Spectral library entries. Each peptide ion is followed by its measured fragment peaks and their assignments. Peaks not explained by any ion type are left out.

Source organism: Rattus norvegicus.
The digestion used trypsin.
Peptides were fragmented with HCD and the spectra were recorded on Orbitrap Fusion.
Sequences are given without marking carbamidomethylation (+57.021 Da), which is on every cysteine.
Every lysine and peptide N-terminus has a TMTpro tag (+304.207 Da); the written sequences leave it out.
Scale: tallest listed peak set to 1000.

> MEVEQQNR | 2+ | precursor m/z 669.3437
1049.525, 127 b6
921.467, 193 b5
902.432, 274 y7
793.408, 589 b4
773.390, 529 y6
765.413, 78 a4
674.321, 167 y5
664.366, 635 b3
660.831, 133 precursor-NH3 2+
636.370, 101 a3
565.297, 752 b2
545.279, 1000 y4
537.302, 67 a2
528.252, 151 y4-NH3
527.269, 76 y4-H2O
436.255, 479 b1
417.221, 158 y3
408.260, 253 a1
400.194, 159 y3-NH3
357.177, 66 internal-VEQ
305.214, 207 whole tag
289.162, 158 y2
272.135, 398 y2-NH3
175.119, 772 y1
158.092, 246 y1-NH3
Conf.: 0.99